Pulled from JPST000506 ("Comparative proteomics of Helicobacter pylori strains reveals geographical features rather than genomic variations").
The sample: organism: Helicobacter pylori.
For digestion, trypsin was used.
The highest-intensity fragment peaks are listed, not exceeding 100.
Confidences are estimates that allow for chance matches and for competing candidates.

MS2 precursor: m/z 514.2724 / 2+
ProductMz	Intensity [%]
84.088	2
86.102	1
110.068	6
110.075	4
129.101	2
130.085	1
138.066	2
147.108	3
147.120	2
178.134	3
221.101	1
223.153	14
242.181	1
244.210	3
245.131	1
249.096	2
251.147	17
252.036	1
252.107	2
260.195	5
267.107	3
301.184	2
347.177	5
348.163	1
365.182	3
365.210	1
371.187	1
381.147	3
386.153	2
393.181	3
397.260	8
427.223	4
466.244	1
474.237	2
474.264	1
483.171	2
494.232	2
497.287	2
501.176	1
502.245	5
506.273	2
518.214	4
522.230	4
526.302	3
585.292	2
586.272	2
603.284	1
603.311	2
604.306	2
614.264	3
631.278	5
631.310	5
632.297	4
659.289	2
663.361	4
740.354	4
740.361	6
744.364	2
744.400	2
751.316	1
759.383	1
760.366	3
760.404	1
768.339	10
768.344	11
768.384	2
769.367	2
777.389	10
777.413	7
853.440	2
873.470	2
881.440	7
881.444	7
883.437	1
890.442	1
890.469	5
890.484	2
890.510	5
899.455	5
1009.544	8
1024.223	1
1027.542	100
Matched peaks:
260.195  y2+ +LK
397.260  y3+ +H
526.302  y4+ +E
663.361  y5+ +H
777.389  y6+ +N
890.484  y7+ +L
251.147  b2+ +HL
502.245  b4+ +NH
768.344  b6+ +EH
881.440  b7+ +L
129.101  y1-H2O+
130.085  y1-NH3+
759.383  y6-H2O+
760.366  y6-NH3+
873.470  y7-NH3+
347.177  b3-H2O+
348.163  b3-NH3+
614.264  b5-NH3+
751.316  b6-NH3+
223.153  a2+
740.354  a6+
853.440  a7+
1027.542  precursor+
381.147  NHE internal
494.232  LNHE internal
110.068  H immonium
Possible peptides:
* HLNHEHLK	0.99
Chemical formula: C45H70N16O12
Theoretical neutral mass: 1026.5359 Da
Precursor error: -5.5 ppm
Bond coverage: 7 of 7
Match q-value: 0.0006
From protein: GlutamylGlutaminyl-tRNA synthetase (gltX2, O25360)
Observed mass: 1026.530 Da